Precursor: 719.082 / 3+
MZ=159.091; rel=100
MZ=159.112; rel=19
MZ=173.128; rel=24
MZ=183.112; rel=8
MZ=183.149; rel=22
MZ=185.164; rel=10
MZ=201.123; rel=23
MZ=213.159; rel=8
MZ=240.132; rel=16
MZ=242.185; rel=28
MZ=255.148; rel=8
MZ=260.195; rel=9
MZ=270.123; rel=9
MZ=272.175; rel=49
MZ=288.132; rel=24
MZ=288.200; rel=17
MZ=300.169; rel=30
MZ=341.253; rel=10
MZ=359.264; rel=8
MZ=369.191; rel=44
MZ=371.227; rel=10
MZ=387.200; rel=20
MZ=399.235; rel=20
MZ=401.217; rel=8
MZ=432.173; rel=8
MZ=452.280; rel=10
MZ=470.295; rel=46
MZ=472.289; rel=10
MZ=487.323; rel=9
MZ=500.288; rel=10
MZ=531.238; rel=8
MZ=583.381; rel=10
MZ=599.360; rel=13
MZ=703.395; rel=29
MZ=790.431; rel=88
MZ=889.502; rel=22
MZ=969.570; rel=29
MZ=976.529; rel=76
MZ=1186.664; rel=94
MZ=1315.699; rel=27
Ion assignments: 260.195 (y2), 359.264 (y3), 487.323 (y4), 703.395 (y6), 790.431 (y7), 889.502 (y8), 976.529 (y9), 1186.664 (y11), 1315.699 (y12), 201.123 (b2), 387.200 (b3), 500.288 (b4), 599.360 (b5), 969.570 (b8), 242.185 (y2-H2O), 341.253 (y3-H2O), 470.295 (y4-NH3), 300.169 (y5-NH3^2), 183.112 (b2-H2O), 369.191 (b3-H2O), 173.128 (a2), 472.289 (a4), 185.164 (int(IV-CO)), 213.159 (int(IV)), 270.123 (int(TW-H2O)), 288.132 (int(TW)), 371.227 (int(LKE)), 399.235 (int(WIV)), 401.217 (int(TWI)), 432.173 (int(SSEQ)), 159.091 (immonium W)
Best candidate: VTWIVLKEPISVSSEQVLK
Certainty: 99%
Molecular formula: C100H167N23O29; Theoretical neutral mass: 2154.2300 Da; Explained intensity: 84%; Protein: Carbonic anhydrase 2 (CA2, P00918); Position in protein: 206-224; Residues the ladder does not order: V1-T2, L6-K7, P9-I10, S14-E15, L18-K19

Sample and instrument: Species sampled: Homo sapiens. Sample conditions: material: colon mucosa biopsy (sigmoid); clinical group: ulcerative colitis (non-inflamed tissue); method: nanoLC C18, Q Exactive Plus, positive DDA, label-free. Ion dissociation was performed by HCD.